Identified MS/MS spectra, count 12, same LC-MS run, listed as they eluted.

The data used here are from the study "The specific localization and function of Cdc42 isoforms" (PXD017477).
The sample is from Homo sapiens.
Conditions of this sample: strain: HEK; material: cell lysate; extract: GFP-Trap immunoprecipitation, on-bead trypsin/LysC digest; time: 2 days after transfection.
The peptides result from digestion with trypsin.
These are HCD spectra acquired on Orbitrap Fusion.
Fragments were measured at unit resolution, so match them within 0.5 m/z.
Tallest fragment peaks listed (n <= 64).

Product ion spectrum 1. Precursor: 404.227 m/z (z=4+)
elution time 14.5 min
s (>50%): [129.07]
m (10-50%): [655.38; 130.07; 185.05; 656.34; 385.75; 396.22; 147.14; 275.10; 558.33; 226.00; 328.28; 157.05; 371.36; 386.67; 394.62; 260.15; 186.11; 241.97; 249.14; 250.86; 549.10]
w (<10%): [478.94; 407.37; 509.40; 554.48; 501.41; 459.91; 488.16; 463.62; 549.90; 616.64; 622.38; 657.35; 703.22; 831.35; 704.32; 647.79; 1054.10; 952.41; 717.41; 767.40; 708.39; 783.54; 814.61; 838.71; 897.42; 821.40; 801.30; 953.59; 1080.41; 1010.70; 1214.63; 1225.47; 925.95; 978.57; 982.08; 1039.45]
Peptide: KHHNAENKPGLQIK (confident, 99%)
Mods: none; Formula: C70H116N24O20; Monoisotopic mass: 1612.8798 Da; Matched intensity: 46%
Ion assignments:
- 147.14: y1
- 260.15: y2
- 501.41: y4
- 558.33: y5
- 655.38: y6
- 328.28: y6²⁺
- 783.54: y7
- 717.41: b6
- 831.35: b7
- 129.07: y1-H2O
- 249.14: b2-NH3
- 407.37: b7-H2O²⁺
- 549.10: y10²⁺ or b10-NH3²⁺
- 656.34: y6+i

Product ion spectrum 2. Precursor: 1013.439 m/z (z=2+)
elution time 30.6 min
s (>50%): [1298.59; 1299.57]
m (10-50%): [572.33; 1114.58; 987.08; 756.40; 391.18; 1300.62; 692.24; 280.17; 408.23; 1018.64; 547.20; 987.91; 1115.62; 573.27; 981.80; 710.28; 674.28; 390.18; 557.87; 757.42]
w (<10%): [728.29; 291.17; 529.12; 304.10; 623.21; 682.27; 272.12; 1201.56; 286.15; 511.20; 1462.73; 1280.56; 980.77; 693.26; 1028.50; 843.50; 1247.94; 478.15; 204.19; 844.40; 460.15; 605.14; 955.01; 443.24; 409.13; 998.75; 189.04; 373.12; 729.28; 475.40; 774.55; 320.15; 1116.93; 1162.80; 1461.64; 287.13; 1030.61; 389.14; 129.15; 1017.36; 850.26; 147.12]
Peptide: STDSSSYPSPCASPSPPSSGK (probable, 90%)
Ion assignments:
- 147.12: y1
- 204.19: y2
- 291.17: y3
- 475.40: y5
- 572.33: y6
- 756.40: y8
- 843.50: y9
- 1017.36: y11
- 1114.58: y12
- 557.87: y12²⁺
- 1201.56: y13
- 1298.59: y14
- 1461.64: y15
- 189.04: b2
- 304.10: b3
- 391.18: b4
- 478.15: b5
- 728.29: b7
- 129.15: y1-H2O
- 1280.56: y14-H2O
- 286.15: b3-H2O
- 373.12: b4-H2O
- 460.15: b5-H2O
- 547.20: b6-H2O
- 710.28: b7-H2O
- 573.27: y6+i
- 729.28: b7+i
- 757.42: y8+i
- 1115.62: y12+i
- 1299.57: y14+i

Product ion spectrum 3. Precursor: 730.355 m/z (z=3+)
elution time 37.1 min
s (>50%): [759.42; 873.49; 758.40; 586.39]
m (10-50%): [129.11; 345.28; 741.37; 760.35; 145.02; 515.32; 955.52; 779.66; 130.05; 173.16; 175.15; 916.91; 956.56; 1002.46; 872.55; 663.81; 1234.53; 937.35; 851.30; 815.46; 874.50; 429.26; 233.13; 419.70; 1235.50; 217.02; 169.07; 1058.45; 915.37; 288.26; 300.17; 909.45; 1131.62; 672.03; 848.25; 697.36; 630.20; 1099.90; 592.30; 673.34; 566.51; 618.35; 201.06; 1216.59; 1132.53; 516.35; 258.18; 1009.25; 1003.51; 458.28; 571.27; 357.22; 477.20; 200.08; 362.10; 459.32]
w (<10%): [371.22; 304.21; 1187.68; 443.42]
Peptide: KGVSQTGTPVCEEDGDAGLGIR (probable, 90%)
Ion assignments:
- 175.15: y1
- 288.26: y2
- 345.28: y3
- 173.16: y3²⁺
- 458.28: y4
- 515.32: y5
- 258.18: y5²⁺
- 586.39: y6
- 758.40: y8
- 873.49: y9
- 1002.46: y10
- 1131.62: y11
- 566.51: y11²⁺
- 1234.53: y12
- 909.45: y18²⁺
- 759.42: b8
- 955.52: b10
- 1058.45: b11
- 1187.68: b12
- 1216.59: y12-H2O
- 169.07: b2-NH3
- 741.37: b8-H2O or y8-NH3
- 516.35: y5+i
- 760.35: b8+i
- 874.50: y9+i
- 1003.51: y10+i
- 1132.53: y11+i
- 1235.50: y12+i

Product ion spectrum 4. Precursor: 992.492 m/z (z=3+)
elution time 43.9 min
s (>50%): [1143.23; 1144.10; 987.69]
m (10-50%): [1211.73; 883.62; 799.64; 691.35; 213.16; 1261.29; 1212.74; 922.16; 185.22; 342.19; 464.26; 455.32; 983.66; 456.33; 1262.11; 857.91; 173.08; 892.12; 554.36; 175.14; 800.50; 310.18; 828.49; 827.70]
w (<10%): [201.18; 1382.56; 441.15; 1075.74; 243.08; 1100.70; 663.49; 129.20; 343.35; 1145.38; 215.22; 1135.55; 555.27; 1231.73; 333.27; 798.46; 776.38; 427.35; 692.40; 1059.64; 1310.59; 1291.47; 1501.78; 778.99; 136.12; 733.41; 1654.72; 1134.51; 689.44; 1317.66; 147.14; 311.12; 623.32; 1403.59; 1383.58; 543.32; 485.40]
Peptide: LVEIVHPSQEEDRHSNASQSLCEIVR (probable, 90%)
Ion assignments:
- 175.14: y1
- 310.18: y5²⁺
- 857.91: y15²⁺
- 1143.23: y20²⁺
- 1211.73: y21²⁺
- 1261.29: y22²⁺
- 1317.66: y23²⁺
- 1382.56: y24²⁺
- 213.16: b2
- 342.19: b3
- 455.32: b4
- 554.36: b5
- 691.35: b6
- 185.22: a2
- 427.35: a4
- 663.49: a6
- 922.16: y24³⁺ or y16²⁺
- 692.40: b6+i

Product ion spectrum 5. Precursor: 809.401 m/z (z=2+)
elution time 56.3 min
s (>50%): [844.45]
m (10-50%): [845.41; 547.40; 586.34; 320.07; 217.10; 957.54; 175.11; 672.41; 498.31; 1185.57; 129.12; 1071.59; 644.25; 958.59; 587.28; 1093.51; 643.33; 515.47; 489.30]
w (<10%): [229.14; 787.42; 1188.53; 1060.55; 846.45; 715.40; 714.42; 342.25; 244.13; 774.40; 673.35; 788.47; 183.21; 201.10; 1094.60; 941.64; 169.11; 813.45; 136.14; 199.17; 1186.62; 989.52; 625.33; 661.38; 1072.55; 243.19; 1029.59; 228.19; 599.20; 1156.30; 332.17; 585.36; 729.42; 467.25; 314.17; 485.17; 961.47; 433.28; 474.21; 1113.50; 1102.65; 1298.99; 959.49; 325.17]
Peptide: SECLNNIGDSSPLIR (probable, 90%)
Ion assignments:
- 175.11: y1
- 498.31: y4
- 585.36: y5
- 672.41: y6
- 787.42: y7
- 844.45: y8
- 957.54: y9
- 1071.59: y10
- 1185.57: y11
- 217.10: b2
- 320.07: b3
- 433.28: b4
- 661.38: b6
- 774.40: b7
- 199.17: b2-H2O
- 643.33: b6-H2O
- 644.25: b6-NH3
- 813.45: b8-H2O
- 673.35: y6+i
- 845.41: y8+i
- 958.59: y9+i
- 1072.55: y10+i
- 1186.62: y11+i

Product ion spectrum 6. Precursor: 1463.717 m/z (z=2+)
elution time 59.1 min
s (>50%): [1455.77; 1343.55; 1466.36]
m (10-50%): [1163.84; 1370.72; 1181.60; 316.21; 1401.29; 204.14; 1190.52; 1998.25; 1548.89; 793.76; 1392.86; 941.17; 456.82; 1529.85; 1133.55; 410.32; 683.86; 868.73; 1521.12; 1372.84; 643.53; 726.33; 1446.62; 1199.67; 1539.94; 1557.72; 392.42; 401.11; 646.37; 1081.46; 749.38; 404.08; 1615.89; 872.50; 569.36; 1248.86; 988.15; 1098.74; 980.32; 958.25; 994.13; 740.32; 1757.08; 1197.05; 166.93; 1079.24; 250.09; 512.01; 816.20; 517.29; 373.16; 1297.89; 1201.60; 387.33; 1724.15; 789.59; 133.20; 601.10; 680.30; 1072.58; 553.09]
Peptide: ADEASELACPTPKEDGLAQQQTQLNLR (probable, 90%)
Ion assignments:
- 643.53: y5
- 872.50: y7
- 1199.67: y10
- 1370.72: y25²⁺
- 316.21: b3
- 387.33: b4
- 1557.72: b15
- 726.33: y6-H2O
- 1181.60: y10-H2O

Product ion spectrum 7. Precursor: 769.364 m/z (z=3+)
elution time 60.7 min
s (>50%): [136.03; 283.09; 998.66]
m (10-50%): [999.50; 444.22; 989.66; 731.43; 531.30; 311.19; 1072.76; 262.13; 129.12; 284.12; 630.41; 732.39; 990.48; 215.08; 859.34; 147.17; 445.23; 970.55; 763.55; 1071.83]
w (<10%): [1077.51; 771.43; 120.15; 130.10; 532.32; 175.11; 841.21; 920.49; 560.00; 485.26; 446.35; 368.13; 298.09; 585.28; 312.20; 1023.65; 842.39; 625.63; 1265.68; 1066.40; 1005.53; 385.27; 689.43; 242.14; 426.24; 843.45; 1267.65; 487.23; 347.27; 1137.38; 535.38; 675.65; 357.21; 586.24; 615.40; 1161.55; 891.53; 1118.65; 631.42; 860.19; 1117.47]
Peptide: YFGGTEDRLSCFAQTVSPAEK (probable, 90%)
Ion assignments:
- 147.17: y1
- 347.27: y3
- 444.22: y4
- 531.30: y5
- 630.41: y6
- 731.43: y7
- 859.34: y8
- 1077.51: y10
- 1267.65: y12
- 998.66: y19²⁺
- 311.19: b2
- 368.13: b3
- 615.40: b11²⁺
- 129.12: y1-H2O
- 426.24: y4-H2O
- 989.66: y19-H2O²⁺
- 283.09: a2
- 763.55: prec-H2O³⁺
- 120.15: immonium F
- 136.03: immonium Y
- 445.23: y4+i
- 532.32: y5+i
- 631.42: y6+i
- 732.39: y7+i
- 860.19: y8+i

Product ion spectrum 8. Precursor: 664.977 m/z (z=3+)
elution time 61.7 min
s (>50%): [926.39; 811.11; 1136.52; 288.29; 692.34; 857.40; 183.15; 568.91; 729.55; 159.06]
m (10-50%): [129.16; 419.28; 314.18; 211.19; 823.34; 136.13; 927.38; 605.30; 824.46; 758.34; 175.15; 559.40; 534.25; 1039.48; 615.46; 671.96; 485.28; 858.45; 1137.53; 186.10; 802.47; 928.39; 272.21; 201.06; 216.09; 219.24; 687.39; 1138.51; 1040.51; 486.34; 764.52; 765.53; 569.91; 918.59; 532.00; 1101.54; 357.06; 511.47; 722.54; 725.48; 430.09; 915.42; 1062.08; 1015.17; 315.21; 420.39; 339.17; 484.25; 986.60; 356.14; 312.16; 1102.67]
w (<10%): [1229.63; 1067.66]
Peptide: EKANEDAVPLCMSADFPR (probable, 90%)
Ion assignments:
- 175.15: y1
- 272.21: y2
- 419.28: y3
- 534.25: y4
- 605.30: y5
- 692.34: y6
- 823.34: y7
- 926.39: y8
- 1039.48: y9
- 1136.52: y10
- 568.91: y10²⁺
- 687.39: b6
- 758.34: b7
- 857.40: b8
- 1067.66: b10
- 312.16: b3-NH3
- 420.39: y3+i
- 858.45: b8+i
- 927.38: y8+i
- 1040.51: y9+i
- 1137.53: y10+i

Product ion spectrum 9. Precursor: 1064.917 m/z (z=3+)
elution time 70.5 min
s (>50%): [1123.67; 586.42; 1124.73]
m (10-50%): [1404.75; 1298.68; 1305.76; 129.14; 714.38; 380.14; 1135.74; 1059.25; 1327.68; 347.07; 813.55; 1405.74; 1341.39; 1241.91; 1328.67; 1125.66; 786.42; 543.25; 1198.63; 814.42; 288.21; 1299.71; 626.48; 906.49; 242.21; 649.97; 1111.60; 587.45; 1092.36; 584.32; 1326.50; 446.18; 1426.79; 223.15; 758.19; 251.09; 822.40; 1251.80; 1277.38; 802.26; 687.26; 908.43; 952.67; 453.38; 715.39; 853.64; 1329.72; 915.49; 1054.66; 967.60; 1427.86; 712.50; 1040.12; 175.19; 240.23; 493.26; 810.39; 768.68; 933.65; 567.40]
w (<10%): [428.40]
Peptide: SVLTPLRGDVASCNTQVAEKPVLTAVPGITR (probable, 90%)
Ion assignments:
- 175.19: y1
- 446.18: y4
- 543.25: y5
- 1123.67: y11
- 1251.80: y12
- 758.19: b15²⁺
- 822.40: b16²⁺
- 1059.25: prec-H2O³⁺
- 1124.73: y11+i

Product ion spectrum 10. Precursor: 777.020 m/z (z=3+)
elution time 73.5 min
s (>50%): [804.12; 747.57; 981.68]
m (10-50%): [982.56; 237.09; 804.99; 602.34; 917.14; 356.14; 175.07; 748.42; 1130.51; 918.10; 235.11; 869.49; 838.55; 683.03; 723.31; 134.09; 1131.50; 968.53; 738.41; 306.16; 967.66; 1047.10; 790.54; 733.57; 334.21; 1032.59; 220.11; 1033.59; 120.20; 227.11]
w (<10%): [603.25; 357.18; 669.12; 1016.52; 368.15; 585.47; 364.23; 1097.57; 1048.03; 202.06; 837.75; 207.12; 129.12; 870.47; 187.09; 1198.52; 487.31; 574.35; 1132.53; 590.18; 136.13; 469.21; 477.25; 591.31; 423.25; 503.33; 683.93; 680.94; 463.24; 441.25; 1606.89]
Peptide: RQMSVPGIFNPHEIPEEMCD (probable, 90%)
Ion assignments:
- 134.09: y1
- 237.09: y2
- 368.15: y3
- 723.31: y6
- 503.33: b4
- 602.34: b5
- 869.49: b8
- 1016.52: b9
- 1130.51: b10
- 683.03: b12²⁺
- 747.57: b13²⁺
- 1606.89: b14
- 804.12: b14²⁺
- 917.14: b16²⁺
- 981.68: b17²⁺
- 1047.10: b18²⁺
- 129.12: a1
- 574.35: a5
- 738.41: b7-H2O or b13-H2O²⁺
- 120.20: immonium F
- 603.25: b5+i
- 870.47: b8+i
- 1131.50: b10+i

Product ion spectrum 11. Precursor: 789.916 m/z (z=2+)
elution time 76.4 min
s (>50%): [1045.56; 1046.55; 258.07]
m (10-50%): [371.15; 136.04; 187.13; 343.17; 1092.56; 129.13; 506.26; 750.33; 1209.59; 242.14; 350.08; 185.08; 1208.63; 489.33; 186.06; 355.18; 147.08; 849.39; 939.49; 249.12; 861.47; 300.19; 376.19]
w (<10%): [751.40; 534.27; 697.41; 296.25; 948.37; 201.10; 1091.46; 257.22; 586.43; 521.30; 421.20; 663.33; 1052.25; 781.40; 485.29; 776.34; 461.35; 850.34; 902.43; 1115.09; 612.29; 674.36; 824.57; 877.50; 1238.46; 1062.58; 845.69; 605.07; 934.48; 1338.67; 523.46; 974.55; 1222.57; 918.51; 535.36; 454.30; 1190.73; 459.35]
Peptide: ADALYPVVSAASICAK (probable, 90%)
Ion assignments:
- 147.08: y1
- 521.30: y5
- 663.33: y7
- 750.33: y8
- 376.19: y8²⁺
- 849.39: y9
- 948.37: y10
- 1045.56: y11
- 523.46: y11²⁺
- 1208.63: y12
- 605.07: y12²⁺
- 187.13: b2
- 258.07: b3
- 371.15: b4
- 534.27: b5
- 129.13: y1-H2O
- 201.10: y2-NH3
- 1190.73: y12-H2O
- 343.17: a4
- 506.26: a5
- 136.04: immonium Y
- 751.40: y8+i
- 850.34: y9+i
- 1046.55: y11+i

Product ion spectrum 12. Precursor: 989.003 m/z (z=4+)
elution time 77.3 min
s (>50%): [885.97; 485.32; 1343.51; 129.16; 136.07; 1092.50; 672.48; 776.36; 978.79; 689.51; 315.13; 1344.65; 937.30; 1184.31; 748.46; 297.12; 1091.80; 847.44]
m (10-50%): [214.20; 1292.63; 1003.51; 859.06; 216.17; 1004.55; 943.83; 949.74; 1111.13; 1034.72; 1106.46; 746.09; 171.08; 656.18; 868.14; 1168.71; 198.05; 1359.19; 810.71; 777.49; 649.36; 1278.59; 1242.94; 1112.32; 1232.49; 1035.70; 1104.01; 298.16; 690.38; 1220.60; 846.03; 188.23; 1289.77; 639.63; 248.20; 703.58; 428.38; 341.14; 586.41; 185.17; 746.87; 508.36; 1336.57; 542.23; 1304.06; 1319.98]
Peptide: VNLKKPQHVFSVLEDYGLDPNCIPENPHNIYFGR (probable, 90%)
Ion assignments:
- 542.23: y4
- 1003.51: y8
- 1343.51: y11
- 1232.49: y21²⁺
- 341.14: b6²⁺
- 1278.59: b11
- 689.51: b12²⁺
- 746.09: b13²⁺
- 810.71: b14²⁺
- 868.14: b15²⁺
- 949.74: b16²⁺
- 1034.72: b18²⁺
- 214.20: b2 or y2-H2O
- 136.07: immonium Y
- 1344.65: y11+i